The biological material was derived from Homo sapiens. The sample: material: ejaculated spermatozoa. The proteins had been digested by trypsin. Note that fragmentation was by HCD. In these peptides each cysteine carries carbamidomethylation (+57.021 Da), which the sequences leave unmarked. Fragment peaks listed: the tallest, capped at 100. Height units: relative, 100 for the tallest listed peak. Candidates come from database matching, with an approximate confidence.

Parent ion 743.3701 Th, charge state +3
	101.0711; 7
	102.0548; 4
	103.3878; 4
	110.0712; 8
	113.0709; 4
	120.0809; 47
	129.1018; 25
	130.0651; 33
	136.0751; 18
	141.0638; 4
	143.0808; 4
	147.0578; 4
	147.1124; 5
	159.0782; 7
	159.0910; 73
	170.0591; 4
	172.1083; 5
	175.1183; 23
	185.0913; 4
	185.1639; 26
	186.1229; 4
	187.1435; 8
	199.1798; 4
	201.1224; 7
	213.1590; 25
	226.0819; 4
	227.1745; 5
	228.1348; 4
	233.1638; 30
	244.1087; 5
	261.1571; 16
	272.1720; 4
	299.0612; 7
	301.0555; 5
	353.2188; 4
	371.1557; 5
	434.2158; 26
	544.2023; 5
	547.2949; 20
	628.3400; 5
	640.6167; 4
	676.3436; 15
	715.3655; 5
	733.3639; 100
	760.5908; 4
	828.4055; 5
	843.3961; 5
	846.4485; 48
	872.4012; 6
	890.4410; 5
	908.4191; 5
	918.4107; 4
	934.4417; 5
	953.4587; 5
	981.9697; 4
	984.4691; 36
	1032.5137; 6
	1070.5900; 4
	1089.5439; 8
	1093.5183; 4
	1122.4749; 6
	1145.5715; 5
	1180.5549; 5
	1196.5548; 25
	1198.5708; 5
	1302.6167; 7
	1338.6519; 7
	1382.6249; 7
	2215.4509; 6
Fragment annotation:
175.1183  y1
434.2158  y4
547.2949  y5
676.3436  y6
733.3639  y7
846.4485  y8
1032.5137  y9
1089.5439  y10
984.4691  y17++
261.1571  b2
1196.5548  b10
1382.6249  b11
715.3655  y7-H2O
843.3961  y15-H2O++
953.4587  b17-NH3++
233.1638  a2
244.1087  int. GW
101.0711  imm Q
102.0548  imm E
120.0809  imm F
136.0751  imm Y
159.0910  imm W
ID: IFTYRDQNTGWIGELGAMR (prob. 0.99)
Modifications: none | Chemical formula: C99H150N28O29S | Monoisotopic mass: 2227.0844 Da | Precursor error: +1.8 ppm | Matched intensity: 62% | Backbone bonds with an ion: 9 of 18 | Source protein: L-amino-acid oxidase (IL4I1, Q96RQ9) | Precursor neutral mass: 2227.088 Da